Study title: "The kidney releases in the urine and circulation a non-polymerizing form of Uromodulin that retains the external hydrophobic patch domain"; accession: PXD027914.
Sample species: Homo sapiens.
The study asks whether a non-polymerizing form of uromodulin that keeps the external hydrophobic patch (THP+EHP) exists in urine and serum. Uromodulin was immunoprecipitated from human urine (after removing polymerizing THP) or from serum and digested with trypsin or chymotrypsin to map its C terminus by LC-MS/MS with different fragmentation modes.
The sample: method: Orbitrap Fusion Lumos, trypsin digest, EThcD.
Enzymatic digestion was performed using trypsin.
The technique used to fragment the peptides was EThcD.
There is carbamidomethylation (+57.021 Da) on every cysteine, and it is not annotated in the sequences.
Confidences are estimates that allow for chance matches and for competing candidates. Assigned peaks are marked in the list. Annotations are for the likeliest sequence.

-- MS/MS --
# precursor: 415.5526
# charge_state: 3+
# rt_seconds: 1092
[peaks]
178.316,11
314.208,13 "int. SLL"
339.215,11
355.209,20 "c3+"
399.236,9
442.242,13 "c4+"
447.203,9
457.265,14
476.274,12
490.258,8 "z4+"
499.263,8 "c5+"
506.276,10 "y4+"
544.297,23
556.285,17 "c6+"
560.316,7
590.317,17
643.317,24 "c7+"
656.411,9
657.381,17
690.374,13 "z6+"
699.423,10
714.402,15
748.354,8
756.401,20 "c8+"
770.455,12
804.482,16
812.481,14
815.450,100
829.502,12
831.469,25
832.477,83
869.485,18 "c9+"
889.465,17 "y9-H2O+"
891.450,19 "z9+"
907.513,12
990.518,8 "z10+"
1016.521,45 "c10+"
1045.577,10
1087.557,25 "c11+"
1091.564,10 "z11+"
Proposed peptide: HTVSGGSLLM[+15.9949]AR [99%]
PTMs: oxidation on M10 | Monoisotopic mass: 1243.6343 Da | Error: +1.3 ppm | Explained intensity: 39% | Backbone bonds with an ion: 11 of 11 | Source protein: Roundabout homolog 4 (ROBO4, Q8WZ75) | Precursor neutral mass: 1243.636 Da | Residues whose order the peaks leave open: none